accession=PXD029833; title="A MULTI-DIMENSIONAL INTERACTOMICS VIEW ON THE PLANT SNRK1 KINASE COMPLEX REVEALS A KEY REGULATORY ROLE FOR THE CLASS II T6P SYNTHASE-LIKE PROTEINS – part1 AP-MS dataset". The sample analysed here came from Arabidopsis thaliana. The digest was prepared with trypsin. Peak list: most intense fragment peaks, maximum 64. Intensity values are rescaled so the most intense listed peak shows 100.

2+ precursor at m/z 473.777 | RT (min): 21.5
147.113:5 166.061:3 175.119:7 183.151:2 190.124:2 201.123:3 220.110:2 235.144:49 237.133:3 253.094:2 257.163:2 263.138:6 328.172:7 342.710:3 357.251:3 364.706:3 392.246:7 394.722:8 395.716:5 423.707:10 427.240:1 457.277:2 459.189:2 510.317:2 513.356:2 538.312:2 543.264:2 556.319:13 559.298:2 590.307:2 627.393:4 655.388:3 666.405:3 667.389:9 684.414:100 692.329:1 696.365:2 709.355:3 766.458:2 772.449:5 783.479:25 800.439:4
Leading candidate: YVGNRPIK
Reliability: firm
Formula: C43H71N13O11
Matched intensity: 73%
Bonds covered: 6 of 7
Labelled peaks:
147.113  y1
357.251  y3
513.356  y4
627.393  y5
684.414  y6
342.710  y6^2
783.479  y7
392.246  y7^2
263.138  b2
590.307  b5
800.439  b7
667.389  y6-17
766.458  y7-17
235.144  a2
772.449  a7
328.172  int GNR
427.240  int VGNR